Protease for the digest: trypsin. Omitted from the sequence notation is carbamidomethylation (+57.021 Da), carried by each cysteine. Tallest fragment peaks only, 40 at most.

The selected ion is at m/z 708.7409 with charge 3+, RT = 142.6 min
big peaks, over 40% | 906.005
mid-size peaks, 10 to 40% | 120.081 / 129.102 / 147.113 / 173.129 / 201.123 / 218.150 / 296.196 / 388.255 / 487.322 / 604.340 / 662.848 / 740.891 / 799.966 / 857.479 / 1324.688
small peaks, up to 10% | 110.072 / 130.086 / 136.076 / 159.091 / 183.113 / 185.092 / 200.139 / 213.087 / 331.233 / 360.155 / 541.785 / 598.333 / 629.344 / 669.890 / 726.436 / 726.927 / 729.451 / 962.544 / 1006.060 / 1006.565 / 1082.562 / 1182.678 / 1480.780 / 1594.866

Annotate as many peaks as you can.
y16(2+) = 906.005; y14(2+) = 799.966; b2 = 201.123; y15(2+) = 857.479; y16(3+) = 604.340; imm F = 120.081; y1-H2O = 129.102; y2 = 218.150; b3-H2O = 296.196; y4 = 388.255; a2 = 173.129; y1 = 147.113; y5 = 487.322; PD internal = 213.087; b2-H2O = 183.113; y18(2+) iso1 = 1006.565; y1-NH3 = 130.086; y7 = 729.451; PDFLR internal = 629.344; y12(2+) = 669.890; y18(2+) = 1006.060; y13(2+) = 726.436; y2-H2O = 200.139; y11 = 1182.678; PD-CO internal = 185.092; y3 = 331.233; PDF internal = 360.155; y17(2+) = 962.544

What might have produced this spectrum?
LSIPDFLRPLQDLEVGLAK, probability 0.99